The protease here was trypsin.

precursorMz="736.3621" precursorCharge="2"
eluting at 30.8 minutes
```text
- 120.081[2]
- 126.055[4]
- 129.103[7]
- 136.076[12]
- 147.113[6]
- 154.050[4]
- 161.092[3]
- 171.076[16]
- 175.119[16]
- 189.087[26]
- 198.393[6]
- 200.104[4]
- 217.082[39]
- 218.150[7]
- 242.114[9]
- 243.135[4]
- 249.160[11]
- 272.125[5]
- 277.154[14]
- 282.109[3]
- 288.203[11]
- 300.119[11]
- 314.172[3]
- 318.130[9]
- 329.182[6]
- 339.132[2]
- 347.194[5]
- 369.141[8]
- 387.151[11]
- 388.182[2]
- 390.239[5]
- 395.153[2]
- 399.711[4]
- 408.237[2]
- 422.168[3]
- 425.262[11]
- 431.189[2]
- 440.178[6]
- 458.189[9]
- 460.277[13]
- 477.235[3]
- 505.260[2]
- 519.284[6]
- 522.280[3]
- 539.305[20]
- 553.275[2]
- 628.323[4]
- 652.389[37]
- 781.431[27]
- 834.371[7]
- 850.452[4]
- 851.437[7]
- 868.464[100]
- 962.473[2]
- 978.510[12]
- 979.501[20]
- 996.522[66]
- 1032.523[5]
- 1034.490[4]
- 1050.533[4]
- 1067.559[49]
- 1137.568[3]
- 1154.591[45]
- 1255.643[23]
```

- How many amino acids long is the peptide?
  It contains 13 residues.

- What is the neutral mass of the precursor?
  The m/z less the proton mass (1.00728), all multiplied by 2, is 1470.710 Da.

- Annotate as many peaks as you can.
  y_1 = 175.119 | a_2 = 189.087 | internal AQ = 200.104 | b_2 = 217.082 | internal EL = 243.135 | y_2 = 288.203 | b_3-H2O = 300.119 | b_3 = 318.130 | b_4-H2O = 387.151 | internal TSAQ = 388.182 | y_3-NH3 = 408.237 | y_3 = 425.262 | b_5-H2O = 458.189 | y_4-NH3 = 522.280 | y_4 = 539.305 | y_11++ = 628.323 | y_5 = 652.389 | y_6 = 781.431 | y_7-H2O = 850.452 | y_7-NH3 = 851.437 | y_7 = 868.464 | y_8-H2O = 978.510 | y_8-NH3 = 979.501 | y_8 = 996.522 | y_9-NH3 = 1050.533 | y_9 = 1067.559 | y_10-NH3 = 1137.568 | y_10 = 1154.591 | y_11 = 1255.643

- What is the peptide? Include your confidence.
  SETSAQSELNHLR - 99%

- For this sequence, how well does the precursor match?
  +2.3 ppm, based on a calculated m/z of 736.3604.

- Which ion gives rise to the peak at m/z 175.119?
  Ion y_1 is the peak at m/z 175.119: the last residue (R), charge 1+.

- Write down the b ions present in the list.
  b2 and b3.

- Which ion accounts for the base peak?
  The annotation at m/z 868.464 is y_7, which stands for the last 7 residues (SELNHLR), charge 1+.